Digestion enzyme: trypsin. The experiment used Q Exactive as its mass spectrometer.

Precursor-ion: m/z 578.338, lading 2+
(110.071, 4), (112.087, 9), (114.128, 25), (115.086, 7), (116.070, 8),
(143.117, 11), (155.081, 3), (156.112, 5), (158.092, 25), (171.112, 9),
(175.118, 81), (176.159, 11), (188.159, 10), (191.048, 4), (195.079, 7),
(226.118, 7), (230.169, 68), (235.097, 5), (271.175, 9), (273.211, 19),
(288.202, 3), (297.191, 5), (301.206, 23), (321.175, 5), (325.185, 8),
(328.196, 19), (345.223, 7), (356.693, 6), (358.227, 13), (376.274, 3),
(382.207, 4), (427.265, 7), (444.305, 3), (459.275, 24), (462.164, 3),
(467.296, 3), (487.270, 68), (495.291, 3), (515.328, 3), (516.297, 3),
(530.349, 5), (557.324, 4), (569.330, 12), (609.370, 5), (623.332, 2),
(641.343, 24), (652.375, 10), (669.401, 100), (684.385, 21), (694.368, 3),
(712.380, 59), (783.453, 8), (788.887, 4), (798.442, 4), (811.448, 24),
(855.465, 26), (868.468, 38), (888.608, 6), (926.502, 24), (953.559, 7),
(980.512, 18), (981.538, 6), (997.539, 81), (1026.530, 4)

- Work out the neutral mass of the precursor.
  Take the m/z, subtract 1.00728, multiply what remains by 2, and you get 1154.661 Da.

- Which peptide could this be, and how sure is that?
  (tmt)-AGEPGAVGLR (confidence 99%)

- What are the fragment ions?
  112.087 R-NH3 immonium, 143.117 internal-AV-CO, 155.081 internal-PG, 158.092 y1-NH3, 171.112 internal-AV, 175.118 y1, 226.118 internal-PGA, 230.169 intact tag, 271.175 y2-NH3, 273.211 a1, 288.202 y2, 301.206 b1, 325.185 internal-PGAV, 328.196 y3-NH3, 345.223 y3, 358.227 b2, 382.207 internal-PGAVG, 427.265 y4-NH3, 459.275 a3, 487.270 b3, 495.291 internal-PGAVGL, 515.328 y5, 569.330 precursor-H2O++, 623.332 b5-H2O, 641.343 b5, 652.375 y7-NH3, 669.401 y7, 684.385 a6, 694.368 b6-H2O, 712.380 b6, 783.453 a7, 798.442 y8, 811.448 b7, 855.465 y9, 868.468 b8